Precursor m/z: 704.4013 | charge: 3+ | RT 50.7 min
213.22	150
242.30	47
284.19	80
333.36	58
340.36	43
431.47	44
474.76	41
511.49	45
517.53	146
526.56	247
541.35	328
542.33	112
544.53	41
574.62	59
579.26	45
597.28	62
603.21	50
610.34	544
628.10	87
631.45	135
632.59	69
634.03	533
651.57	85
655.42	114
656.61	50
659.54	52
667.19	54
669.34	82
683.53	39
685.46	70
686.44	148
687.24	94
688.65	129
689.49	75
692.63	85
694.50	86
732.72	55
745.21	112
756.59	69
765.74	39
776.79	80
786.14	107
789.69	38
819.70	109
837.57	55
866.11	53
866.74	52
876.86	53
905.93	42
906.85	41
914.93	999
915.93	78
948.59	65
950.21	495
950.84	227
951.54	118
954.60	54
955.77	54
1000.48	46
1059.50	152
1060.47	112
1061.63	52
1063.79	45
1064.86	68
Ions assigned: 213.22 (b2) | 284.19 (b3) | 610.34 (y18+++) | 631.45 (y6) | 632.59 (y6 M+1) | 634.03 (y19+++) | 745.21 (y15++) | 819.70 (y8) | 837.57 (y16++) | 866.11 (y17++) | 914.93 (y18++) | 948.59 (y9) | 950.21 (y19++)
Candidate: IVAPGK[Carbamidomethyl]GILAADESTGSIAKR [0.80]; IVAPGKGILAAD[Carbamidomethyl]ESTGSIAKR [0.05]
Same sequence; the site is what is uncertain.

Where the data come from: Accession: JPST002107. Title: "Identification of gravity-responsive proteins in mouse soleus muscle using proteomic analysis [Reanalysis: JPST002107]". This sample is of Mus musculus origin. Soleus muscle proteins, apparently split into soluble and insoluble fractions, tryptic digestion, LC-MS/MS data-dependent acquisition on LTQ Orbitrap Elite; Mascot search against UniProt, 1% FDR; label-free quantification in Progenesis. Sample conditions: strain: C57BL/6J; material: soleus muscle; treatment: spaceflight. Proteins were proteolysed with trypsin. The instrument was LTQ Orbitrap Elite. Low-resolution MS/MS; allow 0.5 m/z on fragment masses.